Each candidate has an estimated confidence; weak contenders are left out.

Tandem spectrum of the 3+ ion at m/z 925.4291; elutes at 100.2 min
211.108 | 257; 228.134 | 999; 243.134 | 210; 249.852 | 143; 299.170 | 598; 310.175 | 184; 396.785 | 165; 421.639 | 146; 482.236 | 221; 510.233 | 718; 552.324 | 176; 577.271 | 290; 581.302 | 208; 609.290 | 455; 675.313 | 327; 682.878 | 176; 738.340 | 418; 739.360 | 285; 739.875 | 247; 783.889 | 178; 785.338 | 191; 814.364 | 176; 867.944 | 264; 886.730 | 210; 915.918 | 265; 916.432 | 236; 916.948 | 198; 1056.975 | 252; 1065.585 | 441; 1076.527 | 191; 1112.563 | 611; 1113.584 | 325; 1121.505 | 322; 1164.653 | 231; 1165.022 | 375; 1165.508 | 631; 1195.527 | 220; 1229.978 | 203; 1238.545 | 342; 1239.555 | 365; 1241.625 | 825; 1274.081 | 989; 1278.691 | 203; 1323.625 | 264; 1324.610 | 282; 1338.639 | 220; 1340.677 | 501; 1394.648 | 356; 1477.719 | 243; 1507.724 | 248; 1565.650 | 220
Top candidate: VQAFSETC(cam)SQEIAKQDVFEWSER
P(correct): 90%
Formula: C120H180N32O42S
Calculated monoisotopic mass: 2773.2654 Da
Precursor error: +0.0 ppm
Share of listed intensity explained: 31%
Backbone bonds with an ion: 9 of 22
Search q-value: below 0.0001
From protein: Piezosome subunit (BATR1942_10695, A0ABN3ZBA1)
Organism: Bacillus atrophaeus
Neutral mass: 2773.265 Da
Order not fixed by the main ion series: V1-Q2, T7-I12, Q15-E19, W20-R23
Explained peaks: 211.108: b2-NH3; 228.134: b2; 299.170: b3; 577.271: y4; 1056.975: y17 2+; 1121.505: y18 2+; 1165.022: y19 2+; 1195.527: y9; 1238.545: y20 2+; 1274.081: y21 2+; 1323.625: y10; 1394.648: y11

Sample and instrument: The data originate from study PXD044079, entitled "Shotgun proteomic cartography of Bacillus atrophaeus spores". The sample derives from Bacillus atrophaeus ATCC 9372. Experimental condition: strain: ATCC 9372; material: spores; extract: SDS-PAGE single band, trypsin digest. Digestion enzyme: trypsin. Which instrument? Q Exactive HF.